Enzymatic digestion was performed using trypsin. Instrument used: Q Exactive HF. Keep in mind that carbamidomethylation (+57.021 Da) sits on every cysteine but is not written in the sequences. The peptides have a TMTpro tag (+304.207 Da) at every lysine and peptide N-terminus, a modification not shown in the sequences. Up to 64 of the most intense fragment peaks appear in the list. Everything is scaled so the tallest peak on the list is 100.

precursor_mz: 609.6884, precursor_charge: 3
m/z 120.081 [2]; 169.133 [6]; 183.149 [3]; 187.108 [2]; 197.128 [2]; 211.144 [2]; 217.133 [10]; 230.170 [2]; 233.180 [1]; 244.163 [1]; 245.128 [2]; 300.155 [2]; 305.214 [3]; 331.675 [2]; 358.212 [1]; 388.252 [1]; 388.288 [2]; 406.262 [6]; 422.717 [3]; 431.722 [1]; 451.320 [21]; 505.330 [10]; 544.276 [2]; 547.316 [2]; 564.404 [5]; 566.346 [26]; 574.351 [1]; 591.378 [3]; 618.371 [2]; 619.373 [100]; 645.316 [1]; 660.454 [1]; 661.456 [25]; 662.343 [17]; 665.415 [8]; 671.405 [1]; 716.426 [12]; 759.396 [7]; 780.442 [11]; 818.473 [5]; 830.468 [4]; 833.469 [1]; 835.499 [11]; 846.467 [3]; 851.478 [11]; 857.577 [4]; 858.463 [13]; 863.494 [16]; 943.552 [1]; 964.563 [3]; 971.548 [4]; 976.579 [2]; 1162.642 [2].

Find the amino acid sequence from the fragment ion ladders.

A precursor at m/z 609.6884 with charge 3+ means a neutral mass of 1826.043 Da.

From the C-terminus, the y series, with water plus one proton (19.018) as its origin:
y1 451.320: +432.302 = K(+304.21)
y2 566.346: +115.026 = D
y3 665.415: +99.069 = V
y4 780.442: +115.027 = D
y5 851.478: +71.036 = A
y6 964.563: +113.085 = L/I
Whole peptide (MH+) minus the last y ion: 862.49 = a gap of unknown composition

b series, read from the N-terminus, starting from a proton (1.007):
b1 406.262: +405.255 = T with the terminal +304.21
b2 505.330: +99.068 = V
b3 619.373: +114.043 = N
b4 716.426: +97.053 = P
b5 863.494: +147.068 = F
b6 976.579: +113.085 = L/I
b? 1162.642: +186.063 = a gap that could be W, or A + D, or E + G
Beyond the last b ion, up to the whole peptide (MH+, less water): 646.40 = a gap of unknown composition

So the match is TVNPFLADVDK, and its mass works out to 1826.043 Da. These steps cannot tell L from I.

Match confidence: confident, 99%
Identified fragments:
120.081 immonium F
217.133 internal PF-CO
245.128 internal PF
300.155 internal LAD
305.214 cleaved tag
358.212 internal PFL
406.262 b1
451.320 y1
505.330 b2
544.276 internal PFLAD
547.316 y7-H2O 2+
566.346 y2
591.378 a3
619.373 b3
665.415 y3
716.426 b4
780.442 y4
833.469 y5-H2O
835.499 a5
846.467 b5-NH3
851.478 y5
863.494 b5
964.563 y6
976.579 b6
1162.642 b8